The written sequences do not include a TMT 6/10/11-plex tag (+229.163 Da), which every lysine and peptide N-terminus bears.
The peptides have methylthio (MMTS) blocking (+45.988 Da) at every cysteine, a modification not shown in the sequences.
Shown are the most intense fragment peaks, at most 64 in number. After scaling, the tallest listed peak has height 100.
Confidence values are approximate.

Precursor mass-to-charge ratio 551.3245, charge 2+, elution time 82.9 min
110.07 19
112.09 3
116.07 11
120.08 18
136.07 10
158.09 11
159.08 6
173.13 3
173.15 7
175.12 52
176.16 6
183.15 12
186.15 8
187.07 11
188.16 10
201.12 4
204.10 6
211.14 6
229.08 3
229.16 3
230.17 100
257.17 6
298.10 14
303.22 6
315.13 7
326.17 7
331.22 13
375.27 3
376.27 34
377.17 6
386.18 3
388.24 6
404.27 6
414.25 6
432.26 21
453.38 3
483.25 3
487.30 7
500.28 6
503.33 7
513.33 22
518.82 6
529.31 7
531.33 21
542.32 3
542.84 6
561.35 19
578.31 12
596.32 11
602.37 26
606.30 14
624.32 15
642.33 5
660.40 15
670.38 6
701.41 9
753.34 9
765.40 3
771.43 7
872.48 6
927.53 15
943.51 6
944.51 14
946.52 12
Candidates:
* TTVAPLDR - 99%
Modifications: only the fixed ones; Calculated monoisotopic mass: 1100.6393 Da; Precursor error: -4.4 ppm; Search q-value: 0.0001
Fragment annotation: 175.12 (y1), 500.28 (y4), 670.38 (y6), 771.43 (y7), 331.22 (b1), 432.26 (b2), 531.33 (b3), 602.37 (b4), 927.53 (b7), 158.09 (y1-NH3), 483.25 (y4-NH3), 414.25 (b2-H2O), 303.22 (a1), 404.27 (a2), 503.33 (a3), 542.32 (precursor-H2O^2), 326.17 (int. PLD), 112.09 (immonium R-NH3), 230.17 (intact tag)

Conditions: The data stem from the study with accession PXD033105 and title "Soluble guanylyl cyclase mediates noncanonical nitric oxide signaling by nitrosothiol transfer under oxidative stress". The study covers Mus musculus and Rattus norvegicus. Digestion protease: trypsin. Measurements were performed with Q Exactive HF as the instrument.